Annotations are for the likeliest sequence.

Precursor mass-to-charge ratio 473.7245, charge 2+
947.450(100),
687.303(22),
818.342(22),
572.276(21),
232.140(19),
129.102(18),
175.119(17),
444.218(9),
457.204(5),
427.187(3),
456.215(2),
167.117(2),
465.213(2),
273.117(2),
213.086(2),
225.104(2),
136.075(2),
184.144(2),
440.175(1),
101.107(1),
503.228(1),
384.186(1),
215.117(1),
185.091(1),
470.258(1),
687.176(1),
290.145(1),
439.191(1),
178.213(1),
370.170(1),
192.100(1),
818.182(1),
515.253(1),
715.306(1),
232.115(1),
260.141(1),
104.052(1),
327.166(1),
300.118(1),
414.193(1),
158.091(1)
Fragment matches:
ion	m/z
y1	175.119
y2	232.140
y4	444.218
y5	515.253
y6	572.276
y7	687.303
y8	818.342
b2	260.141
b5	503.228
b7	715.306
y1-NH3	158.091
y4-NH3	427.187
a1	101.107
precursor-NH3^2+	465.213
internal-PD-CO	185.091
internal-PD	213.086
imm M	104.052
Peptide call: KMDGAPDGR, almost certain, 99%
Modified residues: none; Molecular formula: C37H63N13O14S; Theoretical neutral mass: 945.4338 Da; Error: +0.7 ppm; Intensity explained: 45%; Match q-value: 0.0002; Observed mass: 945.434 Da; Order not fixed by the main ion series: P6-D7

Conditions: The proteins underwent trypsin digestion. Instrument used: Orbitrap Fusion Lumos.